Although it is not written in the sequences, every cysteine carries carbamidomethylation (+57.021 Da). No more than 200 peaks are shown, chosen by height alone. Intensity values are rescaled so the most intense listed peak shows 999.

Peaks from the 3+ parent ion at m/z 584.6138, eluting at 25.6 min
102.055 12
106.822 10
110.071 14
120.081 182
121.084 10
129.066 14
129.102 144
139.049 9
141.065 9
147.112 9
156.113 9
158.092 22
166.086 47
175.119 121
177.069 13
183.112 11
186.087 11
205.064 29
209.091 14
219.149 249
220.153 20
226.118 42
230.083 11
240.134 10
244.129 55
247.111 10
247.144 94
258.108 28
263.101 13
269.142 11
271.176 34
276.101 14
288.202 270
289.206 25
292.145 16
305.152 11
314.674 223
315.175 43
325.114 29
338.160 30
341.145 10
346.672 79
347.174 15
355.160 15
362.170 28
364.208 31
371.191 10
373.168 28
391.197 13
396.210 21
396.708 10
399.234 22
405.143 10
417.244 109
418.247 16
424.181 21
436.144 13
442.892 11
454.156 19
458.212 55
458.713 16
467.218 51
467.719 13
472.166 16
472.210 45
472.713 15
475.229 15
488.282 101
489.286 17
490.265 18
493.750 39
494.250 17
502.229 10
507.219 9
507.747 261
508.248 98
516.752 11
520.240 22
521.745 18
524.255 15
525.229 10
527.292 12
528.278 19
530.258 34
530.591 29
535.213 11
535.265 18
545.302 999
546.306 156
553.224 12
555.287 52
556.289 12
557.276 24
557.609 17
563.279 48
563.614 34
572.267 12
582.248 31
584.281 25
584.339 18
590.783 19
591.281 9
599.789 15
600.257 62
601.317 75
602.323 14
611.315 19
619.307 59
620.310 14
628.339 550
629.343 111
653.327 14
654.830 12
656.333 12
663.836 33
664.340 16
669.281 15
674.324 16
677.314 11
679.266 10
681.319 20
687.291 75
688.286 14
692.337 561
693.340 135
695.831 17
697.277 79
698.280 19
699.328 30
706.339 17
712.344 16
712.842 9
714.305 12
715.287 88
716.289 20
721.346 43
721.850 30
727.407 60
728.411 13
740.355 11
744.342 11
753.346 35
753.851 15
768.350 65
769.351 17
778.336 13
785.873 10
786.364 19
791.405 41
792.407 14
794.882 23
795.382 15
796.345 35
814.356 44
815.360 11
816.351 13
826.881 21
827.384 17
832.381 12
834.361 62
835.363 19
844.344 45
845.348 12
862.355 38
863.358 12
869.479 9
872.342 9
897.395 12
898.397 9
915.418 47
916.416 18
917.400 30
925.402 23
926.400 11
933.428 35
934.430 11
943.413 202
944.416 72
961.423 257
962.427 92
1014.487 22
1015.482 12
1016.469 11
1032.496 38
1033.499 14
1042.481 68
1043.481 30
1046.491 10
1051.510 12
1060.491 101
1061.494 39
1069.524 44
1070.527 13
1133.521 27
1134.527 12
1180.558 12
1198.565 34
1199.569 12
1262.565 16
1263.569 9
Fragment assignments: 175.119 y1 +R, 288.202 y2 +L, 417.244 y3 +E, 488.282 y4 +A, 545.302 y5 +G, 692.337 y6 +M(+15.99), 346.672 y6++, 791.405 y7 +V, 396.210 y7++, 1046.491 y10 +N(-17.03)GT, 1133.521 y11 +S, 1262.565 y12 +E, 695.831 y13++ +K, 753.346 y14++ +D, 826.881 y15++ +F, 247.144 b2 +VF, 362.170 b3 +D, 490.265 b4 +K, 619.307 b5 +E, 706.339 b6 +S, 961.423 b9 +N(-17.03)GT, 1060.491 b10 +V, 158.092 y1-NH3, 271.176 y2-NH3, 399.234 y3-H2O, 527.292 y5-H2O, 528.278 y5-NH3, 628.339 y6-CH4SO, 674.324 y6-H2O, 314.674 y6-CH4SO++, 338.160 y6-NH3++, 727.407 y7-CH4SO, 364.208 y7-CH4SO++, 1069.524 y11-CH4SO, 1198.565 y12-CH4SO, 663.836 y13-CH4SO++, 721.346 y14-CH4SO++, 744.342 y14-H2O++, 794.882 y15-CH4SO++, 943.413 b9-H2O, 472.210 b9-H2O++, 1042.481 b10-H2O, 521.745 b10-H2O++, 219.149 a2, 933.428 a9, 1032.496 a10, 563.279 parent-CH4SO+++, 129.066 internal GA, 177.069 internal M(+15.99)G-CO, 205.064 internal M(+15.99)G, 244.129 internal DK, 247.111 internal VM(+15.99), 258.108 internal GAE, 263.101 internal FD, 276.101 internal M(+15.99)GA, 355.160 internal N(-17.03)GTV, 371.191 internal GAEL, 373.168 internal DKE, 391.197 internal FDK, 405.143 internal M(+15.99)GAE, 520.240 internal FDKE, 102.055 E immonium, 120.081 F immonium, 121.084 F immonium 13C, 220.153 a2 13C, 289.206 y2 13C, 315.175 y6-CH4SO++ 13C, 347.174 y6++ 13C, 396.708 y7++ 13C, 418.247 y3 13C, 472.713 b9-H2O++ 13C, 489.286 y4 13C, 546.306 y5 13C, 563.614 parent-CH4SO+++ 13C, 620.310 b5 13C, 629.343 y6-CH4SO 13C, 664.340 y13-CH4SO++ 13C, 693.340 y6 13C, 721.850 y14-CH4SO++ 13C, 728.411 y7-CH4SO 13C, 753.851 y14++ 13C, 792.407 y7 13C, 795.382 y15-CH4SO++ 13C, 827.384 y15++ 13C, 934.430 a9 13C, 944.416 b9-H2O 13C, 962.427 b9 13C, 1033.499 a10 13C, 1043.481 b10-H2O 13C, 1061.494 b10 13C, 1070.527 y11-CH4SO 13C, 1134.527 y11 13C, 1199.569 y12-CH4SO 13C, 1263.569 y12 13C
Assignment: VFDKESN(-17.03)GTVM(+15.99)GAELR
Probability correct: 70%
Alternatives: n/a
Neutral mass: 1750.820 Da

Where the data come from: Sample organism: Homo sapiens. Conditions of this sample: material: right atrium biopsy; clinical group: mitral valve regurgitation; fraction: 3. The enzyme used for digestion was trypsin. Instrument used: Q Exactive. Fragmentation used: HCD.